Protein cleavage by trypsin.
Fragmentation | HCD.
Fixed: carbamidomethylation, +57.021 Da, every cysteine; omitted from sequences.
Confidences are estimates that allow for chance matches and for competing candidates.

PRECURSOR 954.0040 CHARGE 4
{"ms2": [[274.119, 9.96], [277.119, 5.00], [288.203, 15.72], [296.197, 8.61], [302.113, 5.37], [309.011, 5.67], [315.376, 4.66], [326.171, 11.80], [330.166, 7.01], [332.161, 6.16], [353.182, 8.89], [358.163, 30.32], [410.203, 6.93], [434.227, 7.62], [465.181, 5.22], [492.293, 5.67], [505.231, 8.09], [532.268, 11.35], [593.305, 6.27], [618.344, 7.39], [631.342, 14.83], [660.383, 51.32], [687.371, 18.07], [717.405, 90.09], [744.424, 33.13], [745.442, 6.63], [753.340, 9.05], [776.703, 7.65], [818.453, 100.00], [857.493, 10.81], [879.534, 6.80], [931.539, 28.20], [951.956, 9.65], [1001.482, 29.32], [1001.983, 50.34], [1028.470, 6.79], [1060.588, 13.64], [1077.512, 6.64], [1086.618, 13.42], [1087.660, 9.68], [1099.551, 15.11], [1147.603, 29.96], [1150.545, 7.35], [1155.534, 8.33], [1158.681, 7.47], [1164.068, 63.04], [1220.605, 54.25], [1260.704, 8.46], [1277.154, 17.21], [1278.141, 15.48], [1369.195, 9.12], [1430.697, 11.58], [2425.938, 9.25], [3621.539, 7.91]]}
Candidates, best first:
  VPFNYINEDGTTTALEHVPVEILLSEITGPAAFVR	fairly confident
Formula: C174H270N42O54; Intensity explained: 63%; Bond coverage: 13 of 34; Observed mass: 3811.987 Da; Residues whose order the peaks leave open: V1-H17, P19-V20, P30-A31, A32-R35
Fragment ions: 818.453 = y(8) | 717.405 = y(7) | 1164.068 = b(21) 2+ | 1220.605 = b(22) 2+ | 660.383 = y(6) | 1001.983 = b(18) 2+ iso1 | 1147.603 = y(11) | 1001.482 = b(18) 2+ | 931.539 = y(9) | 1277.154 = b(23) 2+ | 1099.551 = b(20) 2+ | 1060.588 = y(10) | 326.171 = PVE internal | 951.956 = b(17) 2+ | 296.197 = VPV internal | 1260.704 = y(12) | 1155.534 = b(21)-NH3 2+ | 330.166 = LSE internal | 492.293 = y(4)